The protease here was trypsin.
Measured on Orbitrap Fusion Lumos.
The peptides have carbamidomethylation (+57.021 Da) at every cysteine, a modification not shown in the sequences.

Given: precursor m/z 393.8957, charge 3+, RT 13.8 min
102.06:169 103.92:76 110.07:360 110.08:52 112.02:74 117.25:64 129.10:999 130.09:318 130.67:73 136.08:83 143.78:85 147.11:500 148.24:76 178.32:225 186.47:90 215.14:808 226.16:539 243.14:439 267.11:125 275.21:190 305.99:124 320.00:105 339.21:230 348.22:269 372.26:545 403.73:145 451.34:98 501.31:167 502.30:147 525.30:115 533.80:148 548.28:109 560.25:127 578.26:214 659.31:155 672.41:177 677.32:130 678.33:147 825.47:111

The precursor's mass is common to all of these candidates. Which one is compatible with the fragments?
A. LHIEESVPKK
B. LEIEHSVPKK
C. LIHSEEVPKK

Answer: B (LEIEHSVPKK). Series b and y, matched ions: 4 for A, 6 for B and 4 for C.

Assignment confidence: secure, 99%
Fragment annotation: {"y1+": 147.11, "y2+": 275.21, "y3+": 372.26, "y6++": 348.22, "y9++": 533.80, "b2+": 243.14, "y1-H2O+": 129.10, "y1-NH3+": 130.09, "y6-H2O++": 339.21, "y7-H2O++": 403.73, "y9-NH3++": 525.30, "a2+": 215.14, "PK internal": 226.16, "EH internal": 267.11, "immonium E": 102.06, "immonium H": 110.07}